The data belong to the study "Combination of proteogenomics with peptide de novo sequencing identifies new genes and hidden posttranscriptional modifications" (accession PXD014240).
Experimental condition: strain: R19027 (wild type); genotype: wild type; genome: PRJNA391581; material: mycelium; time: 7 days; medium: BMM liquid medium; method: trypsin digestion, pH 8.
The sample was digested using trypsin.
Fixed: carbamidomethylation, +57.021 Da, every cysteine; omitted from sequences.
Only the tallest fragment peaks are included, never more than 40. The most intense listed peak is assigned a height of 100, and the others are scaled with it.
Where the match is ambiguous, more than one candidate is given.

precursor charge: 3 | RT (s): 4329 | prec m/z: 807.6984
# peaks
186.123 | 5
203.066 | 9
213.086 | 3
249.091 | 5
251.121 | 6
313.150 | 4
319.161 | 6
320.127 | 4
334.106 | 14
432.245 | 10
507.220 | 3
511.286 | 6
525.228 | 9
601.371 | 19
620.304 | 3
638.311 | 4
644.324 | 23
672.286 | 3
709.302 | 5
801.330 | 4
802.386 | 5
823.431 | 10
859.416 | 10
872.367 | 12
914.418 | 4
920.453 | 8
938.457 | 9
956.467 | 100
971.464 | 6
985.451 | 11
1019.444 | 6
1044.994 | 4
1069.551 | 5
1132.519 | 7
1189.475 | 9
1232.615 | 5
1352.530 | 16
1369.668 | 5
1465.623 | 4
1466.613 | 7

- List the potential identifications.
  SDMFAENAWHYIPGGTPDLGKD, secure

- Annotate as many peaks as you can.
  y10 = 956.467, y6 = 644.324, b11 = 1352.530, b3 = 334.106, y4 = 432.245, y9 = 859.416, b2 = 203.066, int. PGGTPD = 525.228, y10-H2O = 938.457, b10 = 1189.475, int. PDLGK = 511.286, y3 = 319.161, y12 = 1232.615, y11 = 1069.551, y8 = 802.386, int. GK = 186.123, y13 = 1369.668, int. PGGT = 313.150, b12 = 1465.623, int. PD = 213.086

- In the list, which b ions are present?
  b2, b3, b10, b11 and b12.

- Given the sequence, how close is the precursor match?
  m/z calculated: 807.6987. Resulting error: -0.4 ppm.

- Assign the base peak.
  m/z 956.467 is labelled y10, which refers to the last 10 residues (PGGTPDLGKD), charge 1+.